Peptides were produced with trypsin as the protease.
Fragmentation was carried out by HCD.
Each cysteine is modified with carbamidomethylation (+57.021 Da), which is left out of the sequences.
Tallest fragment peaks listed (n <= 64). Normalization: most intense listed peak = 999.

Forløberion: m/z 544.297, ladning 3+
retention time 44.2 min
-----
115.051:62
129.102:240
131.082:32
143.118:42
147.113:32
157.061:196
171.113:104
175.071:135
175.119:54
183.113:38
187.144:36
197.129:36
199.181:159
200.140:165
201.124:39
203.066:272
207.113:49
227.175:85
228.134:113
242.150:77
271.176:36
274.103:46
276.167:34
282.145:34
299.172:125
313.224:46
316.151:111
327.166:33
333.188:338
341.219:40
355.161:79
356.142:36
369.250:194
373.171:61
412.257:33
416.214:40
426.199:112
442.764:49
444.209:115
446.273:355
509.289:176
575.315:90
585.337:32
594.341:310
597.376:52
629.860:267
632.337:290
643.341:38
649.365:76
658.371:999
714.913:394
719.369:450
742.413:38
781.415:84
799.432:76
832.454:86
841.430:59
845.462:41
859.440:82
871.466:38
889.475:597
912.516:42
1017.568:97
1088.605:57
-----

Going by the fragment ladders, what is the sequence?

The precursor has m/z 544.297 and charge 3+, which gives a neutral mass of 1629.869 Da.

y ladder as read from the C-terminus, with water plus a proton (19.018) as the base:
y1 175.119: +156.101 = R
y2 276.167: +101.048 = T
y3 333.188: +57.021 = G
y4 446.273: +113.085 = L/I
y5 575.315: +129.042 = E
y6 632.337: +57.022 = G
y7 719.369: +87.032 = S
y8 832.454: +113.085 = L/I
y9 889.475: +57.021 = G
y10 1017.568: +128.093 = K
y11 1088.605: +71.037 = A
From: last y ion; to: whole peptide (MH+); difference: 542.27 = a gap, left open

In the b series, reading runs from the N-terminus and begins at a proton (1.007):
b2 203.066: +202.059 = a mass that would fit A + M, or D + S
b3 316.151: +113.085 = L/I
b4 373.171: +57.020 = G
b5 444.209: +71.038 = A
b 742.413: +298.204 = a gap, left open
b 799.432: +57.019 = G
b 912.516: +113.084 = L/I

Given the precursor mass, the b ion at 444.209 and the y ion at 1088.605 break bonds that are 99.07 apart: V

Putting the steps together: [gap 202.059]LGAVAKGLSGELGTR. This is not a full sequence. L stands for leucine or isoleucine, which have the same mass.

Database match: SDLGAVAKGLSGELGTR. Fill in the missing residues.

The gap of 202.059 is SD, calculated 202.059.
The peptide's calculated mass is 1629.869 Da.

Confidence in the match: 0.99
Assignments: 175.119: y1+; 276.167: y2+; 333.188: y3+; 446.273: y4+; 575.315: y5+; 632.337: y6+; 719.369: y7+; 832.454: y8+; 889.475: y9+; 1017.568: y10+; 509.289: y10++; 1088.605: y11+; 594.341: y12++; 629.860: y13++; 658.371: y14++; 714.913: y15++; 203.066: b2+; 316.151: b3+; 373.171: b4+; 444.209: b5+; 742.413: b8+; 799.432: b9+; 912.516: b10+; 871.466: y9-H2O+; 585.337: y12-H2O++; 649.365: y14-H2O++; 355.161: b4-H2O+; 426.199: b5-H2O+; 781.415: b9-H2O+; 175.071: a2+; 416.214: a5+; 143.118: internal LG-CO; 171.113: internal LG; 183.113: internal LS-H2O; 200.140: internal AK; 201.124: internal LS; 228.134: internal GAV; 242.150: internal LGA; 274.103: internal SGE; 299.172: internal GAVA; 341.219: internal LGAV